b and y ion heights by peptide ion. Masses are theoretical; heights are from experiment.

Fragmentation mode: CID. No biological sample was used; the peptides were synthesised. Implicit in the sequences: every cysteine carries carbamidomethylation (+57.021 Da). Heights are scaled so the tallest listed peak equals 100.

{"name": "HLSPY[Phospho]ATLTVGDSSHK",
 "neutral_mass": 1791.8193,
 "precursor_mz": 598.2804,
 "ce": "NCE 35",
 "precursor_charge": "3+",
 "mz": [251.150, 284.172, 315.646, 338.182, 339.636, 365.180, 371.204, 375.155, 415.704, 425.678, 435.235, 458.236, 472.246, 482.220, 522.770, 532.744, 558.288, 573.263, 582.278, 610.789, 630.284, 678.265, 679.803, 711.819, 728.329, 729.353, 749.302, 755.335, 771.845, 823.864, 828.387, 830.400, 850.349, 943.484, 963.434, 1064.481],
 "abundance": [24, 1, 3, 7, 4, 11, 3, 1, 21, 10, 2, 15, 10, 5, 4, 24, 2, 32, 7, 2, 100, 4, 3, 5, 31, 44, 10, 4, 69, 8, 7, 47, 17, 4, 12, 3],
 "label": ["b2", "y2", "y6(2+)", "b3", "b5(2+)", "y7(2+)", "y3", "b6(2+)", "y8(2+)", "b7(2+)", "b4", "y4", "y9(2+)", "b8(2+)", "y10(2+)", "b9(2+)", "y11(2+)", "y5", "b10(2+)", "b11(2+)", "y6", "b5", "y12(2+)", "b13(2+)", "y13(2+)", "y7", "b6", "b14(2+)", "y14(2+)", "b15(2+)", "y15(2+)", "y8", "b7", "y9", "b8", "b9"]}

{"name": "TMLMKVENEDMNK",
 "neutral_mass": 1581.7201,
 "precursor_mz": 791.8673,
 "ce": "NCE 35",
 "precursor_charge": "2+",
 "mz": [233.095, 261.156, 346.180, 375.658, 392.196, 417.217, 477.220, 489.713, 507.223, 553.761, 596.273, 605.315, 619.281, 636.266, 661.793, 675.823, 704.383, 718.815, 741.344, 750.309, 833.426, 879.351, 947.469, 978.420, 1076.511, 1106.515, 1191.538, 1237.555, 1322.579, 1350.639, 1436.622],
 "abundance": [10, 6, 30, 2, 21, 1, 9, 2, 16, 15, 2, 9, 22, 8, 3, 56, 35, 2, 8, 35, 18, 64, 6, 100, 10, 52, 30, 29, 10, 12, 8],
 "label": ["b2", "y2", "b3", "y6(2+)", "y3", "b7(2+)", "b4", "y8(2+)", "y4", "y9(2+)", "b10(2+)", "b5", "y10(2+)", "y5", "b11(2+)", "y11(2+)", "b6", "b12(2+)", "y12(2+)", "y6", "b7", "y7", "b8", "y8", "b9", "y9", "b10", "y10", "b11", "y11", "b12"]}

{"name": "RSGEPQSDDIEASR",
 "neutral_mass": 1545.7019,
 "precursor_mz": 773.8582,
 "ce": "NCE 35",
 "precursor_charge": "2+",
 "mz": [301.162, 333.188, 403.188, 430.204, 462.231, 527.257, 543.247, 559.260, 575.315, 607.768, 643.286, 655.316, 690.342, 742.348, 805.369, 857.375, 892.401, 972.402, 1020.459, 1085.486, 1117.512, 1214.528, 1285.566, 1303.576, 1372.598, 1390.608],
 "abundance": [3, 21, 1, 36, 3, 1, 3, 3, 93, 3, 1, 6, 53, 5, 3, 54, 4, 100, 1, 8, 62, 28, 7, 5, 8, 9],
 "label": ["b3", "y3", "y7(2+)", "b4", "y4", "b5", "b10(2+)", "y10(2+)", "y5", "b11(2+)", "b12(2+)", "b6", "y6", "b7", "y7", "b8", "y8", "b9", "y9", "b10", "y10", "b11", "b12", "y12", "b13", "y13"]}

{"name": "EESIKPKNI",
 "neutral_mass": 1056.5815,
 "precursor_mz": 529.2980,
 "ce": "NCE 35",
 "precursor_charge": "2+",
 "mz": [246.145, 259.092, 300.197, 346.124, 356.739, 374.240, 400.255, 406.729, 459.209, 463.751, 464.777, 471.293, 587.304, 599.388, 684.356, 712.472, 799.504, 812.451, 926.494, 928.546],
 "abundance": [27, 17, 3, 9, 3, 4, 79, 4, 10, 94, 38, 100, 5, 81, 2, 19, 71, 34, 5, 2],
 "label": ["y2", "b2", "y5(2+)", "b3", "y6(2+)", "y3", "y7(2+)", "b7(2+)", "b4", "b8(2+)", "y8(2+)", "y4", "b5", "y5", "b6", "y6", "y7", "b7", "b8", "y8"]}

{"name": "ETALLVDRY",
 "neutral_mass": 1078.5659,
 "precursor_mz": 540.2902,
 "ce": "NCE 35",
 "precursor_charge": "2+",
 "mz": [182.081, 231.098, 302.135, 338.182, 389.727, 415.219, 425.245, 449.753, 453.209, 528.303, 552.278, 627.371, 665.362, 742.398, 778.446, 849.483, 898.499],
 "abundance": [9, 2, 5, 6, 2, 10, 2, 12, 62, 19, 100, 9, 66, 4, 10, 9, 13],
 "label": ["y1", "b2", "b3", "y2", "y6(2+)", "b4", "y7(2+)", "b8(2+)", "y3", "b5", "y4", "b6", "y5", "b7", "y6", "y7", "b8"]}

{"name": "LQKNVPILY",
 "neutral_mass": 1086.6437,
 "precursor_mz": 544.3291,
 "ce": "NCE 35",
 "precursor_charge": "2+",
 "mz": [182.081, 242.150, 242.648, 295.165, 370.245, 397.250, 408.249, 453.792, 484.288, 487.787, 505.302, 583.356, 604.370, 680.409, 718.413, 793.493, 846.508, 906.577, 974.567],
 "abundance": [11, 16, 2, 37, 2, 19, 2, 88, 3, 8, 100, 80, 2, 3, 2, 54, 48, 20, 2],
 "label": ["y1", "b2", "b4(2+)", "y2", "b3", "b7(2+)", "y3", "b8(2+)", "b4", "y8(2+)", "y4", "b5", "y5", "b6", "y6", "b7", "y7", "b8", "y8"]}

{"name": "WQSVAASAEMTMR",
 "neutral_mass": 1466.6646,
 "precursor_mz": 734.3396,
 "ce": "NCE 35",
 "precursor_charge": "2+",
 "mz": [306.159, 315.145, 402.177, 407.207, 413.183, 484.220, 501.246, 538.248, 572.283, 577.271, 641.300, 643.320, 667.290, 738.327, 801.389, 825.359, 896.396, 930.432, 967.434, 1061.472, 1066.502, 1153.534, 1162.520, 1281.593, 1293.560],
 "abundance": [4, 25, 6, 9, 4, 6, 6, 14, 7, 3, 28, 8, 19, 3, 4, 42, 46, 3, 70, 3, 22, 100, 2, 7, 2],
 "label": ["y2", "b2", "b3", "y3", "y7(2+)", "y9(2+)", "b4", "y4", "b5", "y11(2+)", "y12(2+)", "b6", "y5", "y6", "b8", "y7", "y8", "b9", "y9", "b10", "y10", "y11", "b11", "y12", "b12"]}

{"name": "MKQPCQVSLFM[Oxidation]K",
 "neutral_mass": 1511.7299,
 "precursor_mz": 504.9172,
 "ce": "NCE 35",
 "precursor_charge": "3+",
 "mz": [147.113, 243.131, 260.143, 277.654, 294.148, 321.170, 323.146, 370.704, 387.175, 388.201, 434.733, 436.710, 441.217, 480.225, 485.254, 514.749, 536.768, 554.301, 563.275, 610.302, 627.305, 641.333, 645.285, 683.819, 691.352, 740.401, 773.343, 868.460, 872.412],
 "abundance": [1, 5, 8, 2, 3, 3, 5, 6, 11, 11, 3, 32, 17, 9, 4, 3, 4, 18, 16, 3, 18, 69, 9, 10, 100, 19, 5, 4, 3],
 "label": ["y1", "b4(2+)", "b2", "y4(2+)", "y2", "y5(2+)", "b5(2+)", "y6(2+)", "b6(2+)", "b3", "y7(2+)", "b7(2+)", "y3", "b8(2+)", "b4", "y8(2+)", "b9(2+)", "y4", "y9(2+)", "b10(2+)", "y10(2+)", "y5", "b5", "b11(2+)", "y11(2+)", "y6", "b6", "y7", "b7"]}